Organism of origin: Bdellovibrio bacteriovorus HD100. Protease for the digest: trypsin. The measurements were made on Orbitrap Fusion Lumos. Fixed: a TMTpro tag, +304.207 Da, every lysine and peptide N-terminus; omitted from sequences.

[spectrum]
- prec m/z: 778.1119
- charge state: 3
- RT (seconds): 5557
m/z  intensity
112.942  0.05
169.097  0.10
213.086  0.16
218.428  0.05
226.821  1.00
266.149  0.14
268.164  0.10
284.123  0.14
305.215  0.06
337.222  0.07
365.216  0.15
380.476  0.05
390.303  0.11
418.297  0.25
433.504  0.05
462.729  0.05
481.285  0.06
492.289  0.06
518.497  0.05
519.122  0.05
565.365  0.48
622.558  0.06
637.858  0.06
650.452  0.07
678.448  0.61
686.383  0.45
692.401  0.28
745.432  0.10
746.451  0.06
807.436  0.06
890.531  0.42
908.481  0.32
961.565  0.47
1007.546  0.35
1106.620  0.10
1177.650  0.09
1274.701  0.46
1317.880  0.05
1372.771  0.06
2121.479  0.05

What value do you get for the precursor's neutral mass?
It comes to 2331.314 Da, via (m/z − 1.00728) × 3.

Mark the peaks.
mz,ion
492.29,y(4)
692.40,y(6) +TV
807.44,y(7) +D
908.48,y(8) +T
1007.55,y(9) +V
1106.62,y(10) +V
1177.65,y(11) +A
1274.70,y(12) +P
637.86,y(12)++
686.38,y(13)++ +P
418.30,b(1) +I
565.37,b(2) +F
678.45,b(3) +L
890.53,b(5) +PD
961.57,b(6) +A
390.30,a(1)
650.45,a(3)
169.10,int AP
213.09,int PD
266.15,int APP
268.16,int PAV
284.12,int PDA
365.22,int PPAV
305.22,tag ion

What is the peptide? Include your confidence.
* IFLPDAPPAVVTDTVGFIR	almost certain

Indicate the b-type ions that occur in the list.
b1, b2, b3, b5 and b6.